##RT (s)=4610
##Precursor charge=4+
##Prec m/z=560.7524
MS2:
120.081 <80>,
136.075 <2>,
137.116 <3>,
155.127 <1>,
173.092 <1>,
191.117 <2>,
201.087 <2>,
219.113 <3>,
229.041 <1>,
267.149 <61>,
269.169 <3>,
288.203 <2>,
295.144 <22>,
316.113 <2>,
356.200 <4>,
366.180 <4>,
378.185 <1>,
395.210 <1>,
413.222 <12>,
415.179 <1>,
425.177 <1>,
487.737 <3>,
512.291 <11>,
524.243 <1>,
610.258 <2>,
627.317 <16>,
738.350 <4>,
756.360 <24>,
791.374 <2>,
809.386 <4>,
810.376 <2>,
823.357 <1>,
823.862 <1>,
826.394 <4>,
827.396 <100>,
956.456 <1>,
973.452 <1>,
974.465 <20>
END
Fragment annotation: 136.08 -> imm Y; 288.20 -> y2; 425.18 -> b4; 524.24 -> b5; 823.36 -> y14++; 823.86 -> y14++ isotope
Candidate peptides:
1. HSAEVAGYQDSIGQLENDLR with a calcium ion in place of two protons (+37.947 Da) (unlocalised) (toss-up, 40%)
Observed mass: 2238.980 Da

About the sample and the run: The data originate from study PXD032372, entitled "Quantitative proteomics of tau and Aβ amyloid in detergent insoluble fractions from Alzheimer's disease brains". Source species: Homo sapiens. Recorded for this sample: material: frontal cortex; clinical group: Alzheimer's disease. Digestion was done with trypsin. Acquisition details: instrument Orbitrap Eclipse, fragmentation HCD.